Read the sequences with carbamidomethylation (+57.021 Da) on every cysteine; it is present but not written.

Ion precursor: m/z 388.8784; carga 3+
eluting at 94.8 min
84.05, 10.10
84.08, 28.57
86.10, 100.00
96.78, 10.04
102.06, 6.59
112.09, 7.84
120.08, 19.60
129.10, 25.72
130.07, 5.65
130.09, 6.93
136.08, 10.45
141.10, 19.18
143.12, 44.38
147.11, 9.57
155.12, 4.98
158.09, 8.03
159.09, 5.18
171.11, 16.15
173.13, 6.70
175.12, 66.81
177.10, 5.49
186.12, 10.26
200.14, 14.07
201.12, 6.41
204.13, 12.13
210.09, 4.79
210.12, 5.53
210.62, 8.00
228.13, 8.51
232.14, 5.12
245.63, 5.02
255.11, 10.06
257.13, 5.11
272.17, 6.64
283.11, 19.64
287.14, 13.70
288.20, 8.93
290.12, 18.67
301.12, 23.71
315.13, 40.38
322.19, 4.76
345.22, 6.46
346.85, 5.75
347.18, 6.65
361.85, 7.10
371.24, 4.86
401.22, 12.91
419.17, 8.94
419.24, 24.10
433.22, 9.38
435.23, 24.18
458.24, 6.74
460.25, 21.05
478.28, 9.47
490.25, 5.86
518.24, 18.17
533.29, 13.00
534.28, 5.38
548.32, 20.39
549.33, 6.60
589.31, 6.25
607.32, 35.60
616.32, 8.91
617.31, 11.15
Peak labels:
175.12: y1 +R
435.23: y3 +PY
548.32: y4 +L
419.17: b3 +RDM[+15.9949]
210.09: b3^2
518.24: b4 +V
617.31: b5 +V
158.09: y1-NH3
255.11: b2-NH3
490.25: a4
589.31: a5
86.10: imm L/I
112.09: imm R-NH3
136.08: imm Y
Peptide call: RDM[+15.9949]VVLPYR 98%
Modified residues: oxidation on M3; Chemical formula: C51H85N15O14S; Calculated mass: 1163.6121 Da; Backbone bonds with an ion: 5 of 8; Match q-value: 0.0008; Order not shown by the fragments: R1-M3, P7-Y8

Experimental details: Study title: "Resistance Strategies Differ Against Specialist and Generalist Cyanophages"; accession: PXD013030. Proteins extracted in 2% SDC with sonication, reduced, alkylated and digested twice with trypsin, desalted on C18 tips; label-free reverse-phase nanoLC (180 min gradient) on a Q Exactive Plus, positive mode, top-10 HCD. Sample details: organism: Synechococcus; treatment: cyanophage infection. The proteins had been digested by trypsin. Precursor fragmentation: HCD.